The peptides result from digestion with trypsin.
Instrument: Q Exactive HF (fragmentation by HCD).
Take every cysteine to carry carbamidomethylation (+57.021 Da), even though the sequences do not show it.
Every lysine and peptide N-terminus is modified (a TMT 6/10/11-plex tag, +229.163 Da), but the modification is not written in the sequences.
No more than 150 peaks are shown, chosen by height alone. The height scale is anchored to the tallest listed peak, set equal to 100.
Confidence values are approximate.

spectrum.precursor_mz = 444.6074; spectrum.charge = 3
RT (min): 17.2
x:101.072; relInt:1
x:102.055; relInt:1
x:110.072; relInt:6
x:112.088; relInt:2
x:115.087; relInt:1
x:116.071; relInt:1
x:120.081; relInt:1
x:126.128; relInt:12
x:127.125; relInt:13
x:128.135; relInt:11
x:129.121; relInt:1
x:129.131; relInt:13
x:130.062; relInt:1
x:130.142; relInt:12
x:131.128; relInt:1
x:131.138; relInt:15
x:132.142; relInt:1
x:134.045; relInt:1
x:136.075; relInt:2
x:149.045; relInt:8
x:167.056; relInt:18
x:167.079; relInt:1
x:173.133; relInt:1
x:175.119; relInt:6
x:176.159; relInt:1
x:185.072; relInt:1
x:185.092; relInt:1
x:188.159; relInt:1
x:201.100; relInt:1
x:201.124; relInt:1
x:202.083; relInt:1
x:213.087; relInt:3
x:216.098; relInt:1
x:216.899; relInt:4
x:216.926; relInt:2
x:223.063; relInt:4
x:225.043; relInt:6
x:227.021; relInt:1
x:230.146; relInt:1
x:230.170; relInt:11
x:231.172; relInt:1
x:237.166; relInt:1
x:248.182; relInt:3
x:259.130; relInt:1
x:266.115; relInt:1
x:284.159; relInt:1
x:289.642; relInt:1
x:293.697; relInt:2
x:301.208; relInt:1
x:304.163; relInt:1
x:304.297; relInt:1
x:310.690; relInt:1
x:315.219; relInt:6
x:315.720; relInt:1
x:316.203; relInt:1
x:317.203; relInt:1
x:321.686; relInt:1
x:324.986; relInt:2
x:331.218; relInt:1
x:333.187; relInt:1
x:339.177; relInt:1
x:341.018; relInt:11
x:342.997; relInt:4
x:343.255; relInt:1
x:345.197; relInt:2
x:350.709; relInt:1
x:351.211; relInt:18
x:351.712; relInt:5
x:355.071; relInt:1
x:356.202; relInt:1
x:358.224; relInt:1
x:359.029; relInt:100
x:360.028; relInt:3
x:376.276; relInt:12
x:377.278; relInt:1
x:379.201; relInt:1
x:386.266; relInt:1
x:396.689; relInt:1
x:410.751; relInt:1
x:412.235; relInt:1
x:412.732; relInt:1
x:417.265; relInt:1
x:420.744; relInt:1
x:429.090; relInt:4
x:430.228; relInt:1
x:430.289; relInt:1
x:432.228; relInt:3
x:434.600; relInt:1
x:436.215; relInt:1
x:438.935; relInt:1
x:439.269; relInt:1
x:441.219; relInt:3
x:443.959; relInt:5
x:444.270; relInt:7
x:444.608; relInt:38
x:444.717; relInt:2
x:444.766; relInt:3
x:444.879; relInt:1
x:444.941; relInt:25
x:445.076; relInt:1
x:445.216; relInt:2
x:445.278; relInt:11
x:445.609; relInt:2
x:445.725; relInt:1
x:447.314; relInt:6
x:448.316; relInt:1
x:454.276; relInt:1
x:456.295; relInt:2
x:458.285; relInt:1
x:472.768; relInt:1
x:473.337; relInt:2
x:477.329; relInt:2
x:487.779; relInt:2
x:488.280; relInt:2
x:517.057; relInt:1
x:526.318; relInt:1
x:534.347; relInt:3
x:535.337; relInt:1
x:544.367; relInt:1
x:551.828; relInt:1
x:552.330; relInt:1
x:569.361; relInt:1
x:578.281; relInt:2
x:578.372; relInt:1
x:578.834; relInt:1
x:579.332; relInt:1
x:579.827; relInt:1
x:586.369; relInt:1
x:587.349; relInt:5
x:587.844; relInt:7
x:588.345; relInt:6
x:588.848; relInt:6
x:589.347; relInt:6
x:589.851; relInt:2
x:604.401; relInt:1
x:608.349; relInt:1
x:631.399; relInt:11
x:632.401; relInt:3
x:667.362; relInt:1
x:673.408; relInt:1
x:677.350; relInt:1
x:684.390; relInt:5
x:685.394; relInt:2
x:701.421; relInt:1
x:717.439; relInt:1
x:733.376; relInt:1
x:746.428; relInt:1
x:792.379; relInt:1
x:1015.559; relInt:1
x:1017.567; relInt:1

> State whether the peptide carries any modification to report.
No reportable modification.

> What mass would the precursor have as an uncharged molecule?
That works out to 1330.800 Da: (m/z − 1.00728) × 3.

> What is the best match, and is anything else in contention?
SLRDPSAK
Confidence: near certain
Competing matches: none

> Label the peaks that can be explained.
precursor+++: 444.608
b4++: 351.211
reporter ion: 131.138
reporter ion: 127.125
reporter ion: 129.131
reporter ion: 130.142
reporter ion: 126.128
y1: 376.276
reporter ion: 128.135
cleaved tag: 230.170
y4: 631.399
y2: 447.314
b4++ 13C: 351.712
b4-NH3: 684.390
y4 13C: 632.401
y3: 534.347
R-NH3 immonium: 112.088
b3++: 293.697
b4-NH3 13C: 685.394
y1 13C: 377.278
y4++: 316.203
y2 13C: 448.316
b3-NH3: 569.361
b2: 430.289
b4: 701.421
y5: 746.428
reporter ion 13C: 132.142
precursor-NH3+++: 438.935
precursor-NH3+++ 13C: 439.269
cleaved tag 13C: 231.172